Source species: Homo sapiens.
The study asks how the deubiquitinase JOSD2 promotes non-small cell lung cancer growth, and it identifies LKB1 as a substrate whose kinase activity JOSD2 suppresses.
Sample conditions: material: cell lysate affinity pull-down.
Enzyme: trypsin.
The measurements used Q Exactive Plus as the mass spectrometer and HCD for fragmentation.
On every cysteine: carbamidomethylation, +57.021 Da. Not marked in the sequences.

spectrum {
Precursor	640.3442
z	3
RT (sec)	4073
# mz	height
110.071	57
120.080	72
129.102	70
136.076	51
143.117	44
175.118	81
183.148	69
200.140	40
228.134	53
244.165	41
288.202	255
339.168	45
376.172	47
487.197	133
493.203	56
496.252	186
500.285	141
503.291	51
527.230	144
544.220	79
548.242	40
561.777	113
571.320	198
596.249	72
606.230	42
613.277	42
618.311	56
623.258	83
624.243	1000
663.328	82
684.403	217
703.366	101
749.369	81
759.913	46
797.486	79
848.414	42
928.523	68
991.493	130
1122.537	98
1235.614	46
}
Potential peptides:
1. THHPYLLEMLLAPDIR [0.99]
Mods: none; Elemental formula: C88H139N23O23S; Calculated monoisotopic mass: 1918.0135 Da; Precursor error: -1.4 ppm; Source protein: FMR1-interacting protein NUFIP1 (NUFIP1, Q9UHK0); Protein positions: 449-464; Organism: Homo sapiens; Order not shown by the fragments: T1-H3, P4-L6, L7-E8, P13-D14
What each peak is: H immonium at 110.07; Y immonium at 136.08; y1 at 175.12; y2 at 288.20; b3 at 376.17; b8++ at 496.25; y4 at 500.29; b9++ at 561.78; y5 at 571.32; b10++ at 618.31; y6 at 684.40; b6 at 749.37; y7 at 797.49; y8 at 928.52; b8 at 991.49; b9 at 1122.54; b10 at 1235.61